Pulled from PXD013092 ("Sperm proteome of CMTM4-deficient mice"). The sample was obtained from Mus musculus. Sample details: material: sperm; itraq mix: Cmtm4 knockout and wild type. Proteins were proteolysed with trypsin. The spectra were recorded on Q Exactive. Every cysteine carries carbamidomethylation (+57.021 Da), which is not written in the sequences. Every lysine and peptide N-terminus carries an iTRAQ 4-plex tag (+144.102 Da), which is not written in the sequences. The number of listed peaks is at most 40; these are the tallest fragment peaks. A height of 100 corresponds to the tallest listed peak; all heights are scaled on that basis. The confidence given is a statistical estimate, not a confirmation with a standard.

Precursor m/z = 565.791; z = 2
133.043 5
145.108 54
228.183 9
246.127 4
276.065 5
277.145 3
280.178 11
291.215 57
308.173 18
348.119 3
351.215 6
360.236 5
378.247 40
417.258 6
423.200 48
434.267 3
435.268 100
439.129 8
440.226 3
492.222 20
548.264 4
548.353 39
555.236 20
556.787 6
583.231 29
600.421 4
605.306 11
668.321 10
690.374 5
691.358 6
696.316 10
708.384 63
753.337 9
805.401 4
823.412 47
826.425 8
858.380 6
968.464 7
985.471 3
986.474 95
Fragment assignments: 291.215 y1, 378.247 y2, 435.268 y3, 548.353 y4, 708.384 y5, 823.412 y6, 308.173 b1, 423.200 b2, 583.231 b3, 696.316 b4, 753.337 b5, 360.236 y2-H2O, 417.258 y3-H2O, 690.374 y5-H2O, 691.358 y5-NH3, 805.401 y6-H2O, 280.178 a1, 555.236 a3, 668.321 a4, 556.787 prec-H2O 2+, 276.065 int. DC, 133.043 imm(C(cam)), 145.108 cleaved tag
Match: YDCLGSK, probability 0.99
PTMs: only the fixed ones
Share of listed intensity explained: 75%
Cleavages seen: 6 of 6
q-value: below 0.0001
Protein: Outer dense fiber protein 1 (Odf1, Q61999)
Location: 144-150
Observed mass: 1129.567 Da